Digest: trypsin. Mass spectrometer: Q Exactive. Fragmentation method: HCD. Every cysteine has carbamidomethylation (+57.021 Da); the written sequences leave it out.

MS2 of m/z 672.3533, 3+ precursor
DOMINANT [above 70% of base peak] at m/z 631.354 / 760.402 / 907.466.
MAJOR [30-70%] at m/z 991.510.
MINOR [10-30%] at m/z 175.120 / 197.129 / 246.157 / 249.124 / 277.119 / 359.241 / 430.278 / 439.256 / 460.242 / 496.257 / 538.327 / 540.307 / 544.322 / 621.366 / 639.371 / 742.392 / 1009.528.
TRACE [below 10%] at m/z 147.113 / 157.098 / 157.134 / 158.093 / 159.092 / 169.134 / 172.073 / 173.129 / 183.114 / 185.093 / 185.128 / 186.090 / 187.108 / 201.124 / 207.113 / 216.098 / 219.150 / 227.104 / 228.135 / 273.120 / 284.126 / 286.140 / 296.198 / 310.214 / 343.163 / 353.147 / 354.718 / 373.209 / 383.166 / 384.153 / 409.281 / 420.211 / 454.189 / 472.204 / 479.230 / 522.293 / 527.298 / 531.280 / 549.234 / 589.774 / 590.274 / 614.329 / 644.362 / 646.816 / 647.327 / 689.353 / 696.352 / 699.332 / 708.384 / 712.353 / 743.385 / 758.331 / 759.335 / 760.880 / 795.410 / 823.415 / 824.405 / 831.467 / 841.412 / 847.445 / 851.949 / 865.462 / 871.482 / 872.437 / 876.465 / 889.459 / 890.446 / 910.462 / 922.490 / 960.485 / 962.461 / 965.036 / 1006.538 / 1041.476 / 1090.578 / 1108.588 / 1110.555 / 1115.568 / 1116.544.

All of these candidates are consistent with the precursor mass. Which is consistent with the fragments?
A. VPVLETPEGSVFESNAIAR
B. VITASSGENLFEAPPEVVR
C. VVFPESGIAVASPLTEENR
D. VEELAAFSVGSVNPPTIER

A
Series b and y, matched ions: 18 for A, 1 for B, 2 for C and 2 for D.

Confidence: 99%
Identified fragments: 907.466: y8 | 631.354: y6 | 760.402: y7 | 991.510: b10-H2O | 639.371: b6 | 175.120: y1 | 538.327: b5 | 430.278: y4 | 544.322: y5 | 1009.528: b10 | 621.366: b6-H2O | 246.157: y2 | 249.124: internal FE-CO | 277.119: internal FE | 540.307: internal PVLET | 197.129: b2 | 439.256: internal PVLE | 359.241: y3 | 742.392: y7-H2O | 310.214: internal PVL | 1090.578: b11-H2O | 1108.588: b11 | 227.104: internal PE | 890.446: y8-NH3 | 865.462: b8 | 1006.538: y9 | 169.134: a2 | 273.120: internal SNA | 284.126: internal PEG | 922.490: b9 | 409.281: b4 | 296.198: b3 | 157.134: internal AI-CO | 889.459: y8-H2O | 158.093: y1-NH3 | 614.329: y6-NH3 | 186.090: internal NA | 527.298: y5-NH3 | 187.108: internal SV | 185.128: internal AI